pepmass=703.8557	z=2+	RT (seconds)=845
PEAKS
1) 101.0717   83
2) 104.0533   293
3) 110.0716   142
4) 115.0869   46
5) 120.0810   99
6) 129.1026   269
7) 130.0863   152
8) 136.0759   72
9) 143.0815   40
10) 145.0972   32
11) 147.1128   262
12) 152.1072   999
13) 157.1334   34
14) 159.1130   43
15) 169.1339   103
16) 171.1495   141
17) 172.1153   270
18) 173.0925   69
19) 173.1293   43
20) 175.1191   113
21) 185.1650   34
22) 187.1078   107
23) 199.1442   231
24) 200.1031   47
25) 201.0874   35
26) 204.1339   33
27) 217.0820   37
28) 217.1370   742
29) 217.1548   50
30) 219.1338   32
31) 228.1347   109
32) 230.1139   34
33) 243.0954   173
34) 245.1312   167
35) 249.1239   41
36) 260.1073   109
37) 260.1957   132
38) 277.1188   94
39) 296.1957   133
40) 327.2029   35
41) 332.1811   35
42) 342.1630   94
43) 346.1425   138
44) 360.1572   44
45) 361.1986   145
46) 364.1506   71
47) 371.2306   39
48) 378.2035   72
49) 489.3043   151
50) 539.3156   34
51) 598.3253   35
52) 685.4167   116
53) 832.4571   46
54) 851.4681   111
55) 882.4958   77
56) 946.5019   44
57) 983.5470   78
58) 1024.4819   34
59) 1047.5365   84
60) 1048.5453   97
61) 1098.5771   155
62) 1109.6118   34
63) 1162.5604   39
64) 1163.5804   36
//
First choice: MLDTNM[Oxidation]K[Crotonyl]TQLK
Certainty: high, 99%
Chemical formula: C59H103N15O20S2 | Theoretical neutral mass: 1405.6945 Da | Precursor error: +1.7 ppm | From protein: Alkyl hydroperoxide reductase subunit F (ahpF, P35340) | Protein positions: 1-11 | Taxon: Escherichia coli | Measured neutral mass: 1405.697 Da | Order taken from the database: M1-L2, T8-Q9
Explained peaks: y(1) +K = 147.1128, y(2) +L = 260.1957, y(4) +TQ = 489.3043, y(5) +K[Crotonyl] = 685.4167, y(6) +M[Oxidation] = 832.4571, y(7) +N = 946.5019, y(8) +T = 1047.5365, y(9) +D = 1162.5604, b(2) +ML = 245.1312, b(3) +D = 360.1572, y(1)-H2O = 129.1026, y(1)-NH3 = 130.0863, y(3)-NH3 = 371.2306, y(7)-CH4SO = 882.4958, y(8)-CH4SO = 983.5470, y(9)-CH4SO = 1098.5771, a(2) = 217.1370, internal K[Crotonyl]TQL = 539.3156, imm. Q = 101.0717, imm. M = 104.0533, y(8) M+1 = 1048.5453

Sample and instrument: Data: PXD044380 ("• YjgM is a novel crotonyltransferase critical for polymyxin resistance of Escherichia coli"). The origin of the sample is Escherichia coli. The study asks whether lysine crotonylation occurs in Escherichia coli and how the crotonyltransferase YjgM affects polymyxin resistance through crotonylation of PmrA. Crotonylated peptides were enriched from whole-cell protein digests and analysed by LC-MS/MS. Only one wild-type run is deposited here. Recorded for this sample: material: whole-cell protein; genotype: wild type; extract: crotonyl-lysine peptide enrichment. Proteins were proteolysed with trypsin. Mass spectrometer Q Exactive, fragmentation HCD.